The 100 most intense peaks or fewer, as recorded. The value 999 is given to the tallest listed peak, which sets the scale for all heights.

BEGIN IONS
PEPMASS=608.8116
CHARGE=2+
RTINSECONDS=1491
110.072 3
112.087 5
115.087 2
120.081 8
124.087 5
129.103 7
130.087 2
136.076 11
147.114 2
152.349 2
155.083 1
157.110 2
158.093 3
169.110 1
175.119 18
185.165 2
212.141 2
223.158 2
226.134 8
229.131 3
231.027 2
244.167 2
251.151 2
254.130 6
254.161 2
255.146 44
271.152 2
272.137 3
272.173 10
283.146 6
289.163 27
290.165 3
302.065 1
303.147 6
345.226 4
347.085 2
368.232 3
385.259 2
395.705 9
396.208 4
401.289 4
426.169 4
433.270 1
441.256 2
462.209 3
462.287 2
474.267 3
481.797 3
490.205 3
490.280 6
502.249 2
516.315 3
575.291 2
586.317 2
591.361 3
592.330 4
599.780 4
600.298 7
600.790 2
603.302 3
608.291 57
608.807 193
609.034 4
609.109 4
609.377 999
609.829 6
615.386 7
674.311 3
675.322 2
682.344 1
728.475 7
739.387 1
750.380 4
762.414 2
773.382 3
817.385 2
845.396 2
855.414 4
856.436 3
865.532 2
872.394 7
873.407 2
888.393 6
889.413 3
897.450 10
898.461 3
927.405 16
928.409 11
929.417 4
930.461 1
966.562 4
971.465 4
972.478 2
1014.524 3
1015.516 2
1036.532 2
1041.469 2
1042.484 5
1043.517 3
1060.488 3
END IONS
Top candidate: YRFFEEVAR
Confidence: confident
Modifications: none
Molecular formula: C57H81N15O15
Mass error: +4.1 ppm
Share of listed intensity explained: 18%
Bond coverage: 7 of 8
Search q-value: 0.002
Protein match: tRNA(Ile)-lysidine synthase (tilS, A0A1M6DXX4)
Interpreted peaks: 175.119 [y1], 345.226 [y3], 474.267 [y4], 603.302 [y5], 750.380 [y6], 897.450 [y7], 872.394 [b6], 971.465 [b7], 157.110 [y1-H2O], 158.093 [y1-NH3], 229.131 [y2-NH3], 1036.532 [y8-NH3], 303.147 [b2-NH3], 600.298 [precursor-NH3(2+)], 608.807 [precursor(2+)], 112.087 [immonium R-NH3], 120.081 [immonium F], 136.076 [immonium Y], 898.461 [y7 iso1]

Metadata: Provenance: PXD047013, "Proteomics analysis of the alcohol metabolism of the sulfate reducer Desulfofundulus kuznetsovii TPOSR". The sample under study is from Desulfofundulus sp. TPOSR. Proteins were subjected to digestion with trypsin. The peptide ions were fragmented by HCD; the mass spectrometer was Orbitrap Exploris 480.